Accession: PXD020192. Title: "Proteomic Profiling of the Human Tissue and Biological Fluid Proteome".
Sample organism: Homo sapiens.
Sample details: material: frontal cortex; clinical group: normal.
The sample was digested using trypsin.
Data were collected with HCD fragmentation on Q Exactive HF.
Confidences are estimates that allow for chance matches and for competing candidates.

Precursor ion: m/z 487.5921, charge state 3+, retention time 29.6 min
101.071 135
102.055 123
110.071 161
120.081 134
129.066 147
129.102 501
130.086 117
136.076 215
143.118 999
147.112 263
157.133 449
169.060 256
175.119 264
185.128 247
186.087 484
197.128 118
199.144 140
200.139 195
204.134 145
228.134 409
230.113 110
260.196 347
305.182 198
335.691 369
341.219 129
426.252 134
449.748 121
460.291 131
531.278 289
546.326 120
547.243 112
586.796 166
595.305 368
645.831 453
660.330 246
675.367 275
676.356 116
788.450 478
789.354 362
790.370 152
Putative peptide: (cam)-LTQYIDGQGRPR, probability 80%; else another sequence or form, probability 20%
Precursor neutral mass: 1459.754 Da
Assigned peaks:
101.071 135 imm(Q)
102.055 123 unassigned
110.071 161 unassigned
120.081 134 unassigned
129.066 147 unassigned
129.102 501 unassigned
130.086 117 unassigned
136.076 215 imm(Y)
143.118 999 a1
147.112 263 unassigned
157.133 449 unassigned
169.060 256 unassigned
175.119 264 y1
185.128 247 unassigned
186.087 484 unassigned
197.128 118 unassigned
199.144 140 unassigned
200.139 195 unassigned
204.134 145 unassigned
228.134 409 unassigned
230.113 110 unassigned
260.196 347 unassigned
305.182 198 unassigned
335.691 369 y6 2+
341.219 129 unassigned
426.252 134 unassigned
449.748 121 y8 2+
460.291 131 unassigned
531.278 289 y9 2+
546.326 120 unassigned
547.243 112 unassigned
586.796 166 unassigned
595.305 368 b10 2+
645.831 453 y11 2+
660.330 246 unassigned
675.367 275 unassigned
676.356 116 unassigned
788.450 478 unassigned
789.354 362 unassigned
790.370 152 unassigned